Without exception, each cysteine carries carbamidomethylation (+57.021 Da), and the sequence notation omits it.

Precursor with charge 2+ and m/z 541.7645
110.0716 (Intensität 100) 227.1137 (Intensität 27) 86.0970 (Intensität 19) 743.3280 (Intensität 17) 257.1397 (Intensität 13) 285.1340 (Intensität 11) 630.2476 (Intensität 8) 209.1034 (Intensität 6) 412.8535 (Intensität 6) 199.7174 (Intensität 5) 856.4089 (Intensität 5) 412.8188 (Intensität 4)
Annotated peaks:
227.1137,y2
285.1340,b2
630.2476,b6
743.3280,b7
856.4089,b8
209.1034,y2-H2O
257.1397,a2
86.0970,L/I immonium
110.0716,H immonium
Possible peptides:
#1 HFCGGALIHA: 85%
#2 other: 15%
Formula: C48H71N15O12S | Monoisotopic mass: 1081.5127 Da | Share of listed intensity explained: 93% | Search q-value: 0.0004 | From protein: Azurocidin (AZU1, P20160) | Residues: 50-59 | Species: Homo sapiens | Neutral mass: 1081.514 Da | Order not fixed by the main ion series: H1-F2, C3-A6, H9-A10

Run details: Sample origin: Homo sapiens. Conditions of this sample: material: neutrophil extracellular trap proteins (nuclease-released); treatment: PMA (phorbol 12-myristate 13-acetate); dose: 50 nM; time: 4 h stimulation; medium: RPMI 1640 with 2% human AB serum. Digested with trypsin. The instrument used was Q Exactive.